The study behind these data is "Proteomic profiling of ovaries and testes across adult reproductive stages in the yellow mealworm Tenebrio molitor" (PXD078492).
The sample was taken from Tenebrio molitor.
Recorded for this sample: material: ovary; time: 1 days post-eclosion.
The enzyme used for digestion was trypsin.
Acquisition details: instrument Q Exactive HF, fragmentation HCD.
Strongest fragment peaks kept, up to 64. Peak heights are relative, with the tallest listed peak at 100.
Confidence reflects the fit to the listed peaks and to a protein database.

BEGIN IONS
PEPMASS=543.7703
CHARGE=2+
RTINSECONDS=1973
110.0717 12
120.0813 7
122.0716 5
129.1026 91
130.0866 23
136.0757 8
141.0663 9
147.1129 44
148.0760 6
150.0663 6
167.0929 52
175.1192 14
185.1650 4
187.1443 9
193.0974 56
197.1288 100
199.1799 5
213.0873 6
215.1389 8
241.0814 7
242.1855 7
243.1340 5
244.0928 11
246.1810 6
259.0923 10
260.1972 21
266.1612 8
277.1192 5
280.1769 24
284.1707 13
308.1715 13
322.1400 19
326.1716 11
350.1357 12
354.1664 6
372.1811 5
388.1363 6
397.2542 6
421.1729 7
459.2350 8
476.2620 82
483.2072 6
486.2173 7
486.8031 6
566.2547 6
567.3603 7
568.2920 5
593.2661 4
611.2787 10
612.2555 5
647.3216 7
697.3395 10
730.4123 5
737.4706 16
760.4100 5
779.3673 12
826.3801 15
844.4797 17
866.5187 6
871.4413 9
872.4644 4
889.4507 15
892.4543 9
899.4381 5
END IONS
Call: H(cam)LTSDPGFR - 50%; or (cam)-HLTSDPGFR - 35%
Protein match: Uncharacterized protein (GEV33_006484, A0A8J6LE66) | Residues: 49-57 | Species: Tenebrio molitor
What each peak is under the best match:
- y1, 175.12
- y4, 476.26
- y7, 779.37
- y8, 892.45
- b2, 308.17
- b5, 611.28
- y4-NH3, 459.24
- b5-H2O, 593.27
- a1, 167.09
- a2, 280.18
- immonium H, 110.07
- immonium F, 120.08